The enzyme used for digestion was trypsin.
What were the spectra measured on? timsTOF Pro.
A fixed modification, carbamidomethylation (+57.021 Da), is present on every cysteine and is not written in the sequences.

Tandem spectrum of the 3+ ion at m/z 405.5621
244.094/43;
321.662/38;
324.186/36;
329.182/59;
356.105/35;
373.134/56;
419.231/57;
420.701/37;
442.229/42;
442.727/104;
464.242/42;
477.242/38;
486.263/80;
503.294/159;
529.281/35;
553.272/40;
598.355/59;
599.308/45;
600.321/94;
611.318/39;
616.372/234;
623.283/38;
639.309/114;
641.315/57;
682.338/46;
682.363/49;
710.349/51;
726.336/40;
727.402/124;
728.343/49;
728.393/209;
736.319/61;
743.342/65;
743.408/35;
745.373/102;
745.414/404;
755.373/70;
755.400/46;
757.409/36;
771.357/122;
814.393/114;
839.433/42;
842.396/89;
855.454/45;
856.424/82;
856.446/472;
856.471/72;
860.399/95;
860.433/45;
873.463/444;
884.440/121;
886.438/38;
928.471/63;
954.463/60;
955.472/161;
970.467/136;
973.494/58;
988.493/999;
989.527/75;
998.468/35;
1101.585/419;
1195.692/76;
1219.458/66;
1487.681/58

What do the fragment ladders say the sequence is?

The precursor at m/z 405.5621, charge 3+, has a neutral mass of 1213.664 Da.

Start at 19.018 (water plus a proton) and follow the y series from the C-terminus:
y? 503.294: +484.276 = an unresolved gap
y? 616.372: +113.078 = L/I
y? 745.414: +129.042 = E
y? 873.463: +128.049 = Q
y? 988.493: +115.030 = D
y? 1101.585: +113.092 = L/I
Last y ion to MH+: 113.09 = L/I

That gives LLDQEL[484.276]; these steps do not settle the rest. L stands for leucine or isoleucine, which have the same mass.

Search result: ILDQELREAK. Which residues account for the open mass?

REAK weighs 484.276, for the gap of 484.276.
Peptide mass: 1213.667 Da (calculated).

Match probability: 0.99
Explained peaks:
324.186 → b3-H2O
329.182 → y3-H2O
373.134 → int. DQE
486.263 → y4-NH3
503.294 → y4
598.355 → y5-H2O
599.308 → b5
616.372 → y5
727.402 → y6-H2O
728.393 → y6-NH3
745.414 → y6
855.454 → y7-H2O
856.446 → y7-NH3
873.463 → y7
988.493 → y8
1101.585 → y9